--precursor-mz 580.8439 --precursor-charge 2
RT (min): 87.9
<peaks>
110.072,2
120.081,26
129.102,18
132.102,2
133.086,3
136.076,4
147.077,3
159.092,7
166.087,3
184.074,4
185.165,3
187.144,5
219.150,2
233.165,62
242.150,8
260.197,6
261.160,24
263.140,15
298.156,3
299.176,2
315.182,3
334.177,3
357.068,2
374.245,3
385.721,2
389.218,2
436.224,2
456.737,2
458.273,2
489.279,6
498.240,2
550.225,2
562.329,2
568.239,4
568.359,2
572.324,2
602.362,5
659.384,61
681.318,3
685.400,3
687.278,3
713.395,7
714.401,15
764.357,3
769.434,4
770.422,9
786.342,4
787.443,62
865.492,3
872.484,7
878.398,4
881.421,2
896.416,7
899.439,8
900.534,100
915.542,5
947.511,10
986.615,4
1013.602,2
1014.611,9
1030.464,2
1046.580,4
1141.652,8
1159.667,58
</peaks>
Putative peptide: FIIQGLRSVGA
Probability: 99%
Elemental formula: C53H89N15O14
Theoretical neutral mass: 1159.6713 Da
Precursor error: +1.6 ppm
Matched intensity: 61%
Bond coverage: 8 of 10
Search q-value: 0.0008
Source protein: HLA class II histocompatibility antigen, DQ alpha 2 chain (HLA-DQA2, P01906)
Protein positions: 238-248
Measured neutral mass: 1159.673 Da
Peak annotations:
147.077  y2
489.279  y5
602.362  y6
659.384  y7
787.443  y8
900.534  y9
1013.602  y10
261.160  b2
374.245  b3
915.542  b8
458.273  b8(2+)
1014.611  b9
769.434  y8-18
770.422  y8-17
233.165  a2
986.615  a9
242.150  internal IQ
120.081  imm. F

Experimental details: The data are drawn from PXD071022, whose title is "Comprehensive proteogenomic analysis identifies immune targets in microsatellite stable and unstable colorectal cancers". In terms of species, the sample is from Homo sapiens. Experimental condition: material: primary tumor tissue (colon); clinical group: colorectal adenocarcinoma; extract: HLA class I peptides (W6/32 immunoprecipitation). Protease digestion: not performed. Run on Orbitrap Ascend.